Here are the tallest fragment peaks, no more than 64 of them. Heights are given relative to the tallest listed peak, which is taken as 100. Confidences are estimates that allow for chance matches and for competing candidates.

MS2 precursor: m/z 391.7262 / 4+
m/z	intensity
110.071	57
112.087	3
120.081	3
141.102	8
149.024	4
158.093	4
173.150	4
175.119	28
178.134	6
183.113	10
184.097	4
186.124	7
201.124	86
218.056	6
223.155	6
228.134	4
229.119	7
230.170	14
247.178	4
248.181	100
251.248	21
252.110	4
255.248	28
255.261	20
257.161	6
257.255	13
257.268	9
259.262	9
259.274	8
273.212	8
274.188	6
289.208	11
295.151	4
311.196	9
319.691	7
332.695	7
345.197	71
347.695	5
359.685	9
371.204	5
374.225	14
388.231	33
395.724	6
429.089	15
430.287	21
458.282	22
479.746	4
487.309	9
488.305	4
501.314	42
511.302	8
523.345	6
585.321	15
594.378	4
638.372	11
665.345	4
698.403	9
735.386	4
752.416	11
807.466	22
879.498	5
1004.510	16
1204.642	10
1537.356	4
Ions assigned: y1 +R (175.119), y2 +V (274.188), y3 +N (388.231), y4 +I (501.314), y5 +H (638.372), y5²⁺ (319.691), y6 +N (752.416), b1 +[+229.1629]-D (345.197), b2 +L (458.282), y1-NH3 (158.093), y2-NH3 (257.161), y3-NH3 (371.204), y6-NH3 (735.386), a2 (430.287), immonium H (110.071), immonium R-NH3 (112.087), tag ion (230.170)
Match: [+229.1629]-DLLSGPNHINVR
Est. probability: 99%
Alternatives: n/a
Mods: a TMT 6/10/11-plex tag on the N-terminus; Formula: C65[13C]4H115N20[15N]O20; Precursor error: +1.6 ppm; Matched intensity: 37%; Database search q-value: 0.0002; Protein: Phosphoglucomutase 1 (A0A3Q2CA10); Residues: 209-220; Stretches of unproven order: L3-P6

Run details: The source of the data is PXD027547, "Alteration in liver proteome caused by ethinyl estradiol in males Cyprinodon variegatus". Organism(s): Cyprinodon variegatus. Sample details: run type: fraction series; material: liver; sex: male; TMT mix: 5 ethinyl estradiol 100 ng/L pools and 5 solvent control (DMSO) pools; time: 7 days exposure. Enzyme: trypsin. MS used: LTQ Orbitrap Elite.